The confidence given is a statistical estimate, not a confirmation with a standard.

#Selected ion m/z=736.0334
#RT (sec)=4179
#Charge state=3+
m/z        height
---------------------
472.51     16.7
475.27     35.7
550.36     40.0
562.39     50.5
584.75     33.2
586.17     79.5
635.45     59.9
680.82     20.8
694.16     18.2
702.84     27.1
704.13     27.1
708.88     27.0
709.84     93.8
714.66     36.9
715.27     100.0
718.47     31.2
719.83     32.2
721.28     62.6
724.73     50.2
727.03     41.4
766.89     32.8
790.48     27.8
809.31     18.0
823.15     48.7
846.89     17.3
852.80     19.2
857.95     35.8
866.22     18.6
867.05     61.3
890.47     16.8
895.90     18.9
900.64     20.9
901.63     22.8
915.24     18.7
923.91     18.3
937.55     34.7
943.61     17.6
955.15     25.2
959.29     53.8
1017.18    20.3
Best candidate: (+57.02)-RGTGGVDTAAVGAVFDISNADR - very low, 35% / something unlisted - medium, 65%
Neutral mass: 2205.078 Da
Matched peaks:
mz,ion
475.27,y4
562.39,y5
790.48,y7
937.55,y8
943.61,b10
472.51,b10²⁺
550.36,b12²⁺
586.17,b13²⁺
635.45,b14²⁺
708.88,b15²⁺
823.15,b17²⁺
923.91,b19²⁺
959.29,b20²⁺

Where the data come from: The sample material stems from Mus musculus. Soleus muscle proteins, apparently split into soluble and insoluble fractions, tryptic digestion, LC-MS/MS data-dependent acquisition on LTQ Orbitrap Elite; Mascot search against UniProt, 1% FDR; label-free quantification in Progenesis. Digestion was done with trypsin. Fragmentation was carried out by CID, with LTQ Orbitrap Elite as the instrument. Fragment tolerance: 0.5 m/z.